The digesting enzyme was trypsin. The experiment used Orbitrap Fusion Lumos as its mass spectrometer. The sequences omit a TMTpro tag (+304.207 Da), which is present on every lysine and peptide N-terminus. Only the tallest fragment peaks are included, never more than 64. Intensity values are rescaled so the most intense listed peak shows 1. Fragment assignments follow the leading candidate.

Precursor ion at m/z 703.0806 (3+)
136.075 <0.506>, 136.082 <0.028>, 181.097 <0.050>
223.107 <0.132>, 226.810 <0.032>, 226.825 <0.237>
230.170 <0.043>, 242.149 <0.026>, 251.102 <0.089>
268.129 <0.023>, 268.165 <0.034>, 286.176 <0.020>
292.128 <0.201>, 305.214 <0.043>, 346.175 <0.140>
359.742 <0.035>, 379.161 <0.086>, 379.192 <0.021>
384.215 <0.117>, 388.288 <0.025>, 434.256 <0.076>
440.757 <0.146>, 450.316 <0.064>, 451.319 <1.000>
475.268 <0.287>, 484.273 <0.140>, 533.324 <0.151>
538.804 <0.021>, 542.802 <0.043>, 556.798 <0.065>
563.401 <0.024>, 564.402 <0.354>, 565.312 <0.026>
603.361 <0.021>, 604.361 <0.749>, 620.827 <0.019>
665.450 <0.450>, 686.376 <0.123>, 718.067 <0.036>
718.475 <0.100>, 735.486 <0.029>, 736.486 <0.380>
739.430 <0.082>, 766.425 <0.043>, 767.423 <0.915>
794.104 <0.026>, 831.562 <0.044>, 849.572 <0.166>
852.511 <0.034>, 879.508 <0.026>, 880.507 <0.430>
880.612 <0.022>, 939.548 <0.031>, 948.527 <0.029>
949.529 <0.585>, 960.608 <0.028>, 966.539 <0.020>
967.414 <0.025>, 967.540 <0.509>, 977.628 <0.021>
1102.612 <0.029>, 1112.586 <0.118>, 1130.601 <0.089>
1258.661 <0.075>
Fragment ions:
136.08	immonium Y
223.11	int(SY-CO)
242.15	int(QL)
251.10	int(SY)
268.17	int(LAT-H2O)
286.18	int(LAT)
292.13	int(YQ)
305.21	cleaved tag
359.74	y4-H2O 2+
379.16	int(SYQ)
434.26	b1
451.32	y1
533.32	b2
564.40	y2
604.36	b3
665.45	y3
718.48	y4-H2O
736.49	y4
739.43	a4
767.42	b4
831.56	y5-H2O
849.57	y5
852.51	a5
880.51	b5
939.55	a6
949.53	b6-H2O
960.61	y6-NH3
967.54	b6
977.63	y6
1102.61	a7
1112.59	b7-H2O
1130.60	b7
1258.66	b8
Top hit: EVAYLSYQLATIK
P(correct): 0.99
Alternatives: none
Mods: only the fixed ones | Chemical formula: C86[13C]14H161N17[15N]4O27 | Error: -1.1 ppm | Bond coverage: 12 of 12 | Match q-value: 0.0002 | Stretches of unproven order: none